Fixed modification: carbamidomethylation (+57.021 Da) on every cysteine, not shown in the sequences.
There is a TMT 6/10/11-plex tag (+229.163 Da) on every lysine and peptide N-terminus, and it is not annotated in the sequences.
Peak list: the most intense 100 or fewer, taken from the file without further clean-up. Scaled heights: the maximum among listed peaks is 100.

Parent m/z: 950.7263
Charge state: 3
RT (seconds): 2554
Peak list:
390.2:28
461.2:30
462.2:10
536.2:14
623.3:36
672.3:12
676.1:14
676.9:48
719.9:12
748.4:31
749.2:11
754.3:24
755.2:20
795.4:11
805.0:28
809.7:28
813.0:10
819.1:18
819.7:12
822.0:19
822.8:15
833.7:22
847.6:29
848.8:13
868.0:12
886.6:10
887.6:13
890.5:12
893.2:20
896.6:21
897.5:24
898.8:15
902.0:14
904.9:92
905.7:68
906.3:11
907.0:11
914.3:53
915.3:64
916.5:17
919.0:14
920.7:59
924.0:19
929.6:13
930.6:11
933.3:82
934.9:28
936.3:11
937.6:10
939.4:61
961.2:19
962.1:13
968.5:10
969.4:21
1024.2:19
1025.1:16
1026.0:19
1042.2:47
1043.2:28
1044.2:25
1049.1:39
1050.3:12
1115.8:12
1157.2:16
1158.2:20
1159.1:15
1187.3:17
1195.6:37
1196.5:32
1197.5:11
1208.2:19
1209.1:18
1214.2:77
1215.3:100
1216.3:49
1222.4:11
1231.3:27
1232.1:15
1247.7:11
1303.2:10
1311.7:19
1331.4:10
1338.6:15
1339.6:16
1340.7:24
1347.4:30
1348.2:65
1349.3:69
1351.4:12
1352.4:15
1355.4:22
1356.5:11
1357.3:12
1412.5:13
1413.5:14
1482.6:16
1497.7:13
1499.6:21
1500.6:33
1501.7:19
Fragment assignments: 536.2 (y2+), 623.3 (y3+), 754.3 (y4+), 914.3 (y5+), 1042.2 (y6+), 1157.2 (y7+), 1214.2 (y8+), 1351.4 (y9+), 719.9 (y10++), 748.4 (y11++), 822.0 (y12++), 902.0 (y13++), 1195.6 (y18++), 390.2 (b1+), 461.2 (b2+), 672.3 (b4+), 961.2 (b6+), 1355.4 (b9+), 1412.5 (b10+), 1499.6 (b11+), 819.1 (b12++), 847.6 (b13++), 904.9 (b14++), 1049.1 (b16++), 462.2 (b2+ isotope), 962.1 (b6+ isotope), 1043.2 (y6+ isotope), 1356.5 (b9+ isotope), 1413.5 (b10+ isotope)
Proposed sequence: CAPNCESCFGSHGDQCMSCK (confident)
Calculated monoisotopic mass: 2849.1524 Da | Error: +1.6 ppm | Share of listed intensity explained: 32% | Protein match: Proprotein convertase subtilisin/kexin type 5 (PCSK5, Q92824) | Protein's organism: Homo sapiens | Order not fixed by the main ion series: P3-N4, C5-E6, C19-K20

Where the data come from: The biological material was derived from Homo sapiens. Recorded for this sample: run type: fraction series; material: hiPSC-derived pancreatic endocrine cells and adult pancreatic islets (mixed in TMT pool); extract: basic pH reversed-phase peptide fraction. Peptides were generated by digestion with trypsin. Note that the data were acquired on Orbitrap Fusion with CID fragmentation. Fragment tolerance: 0.5 m/z.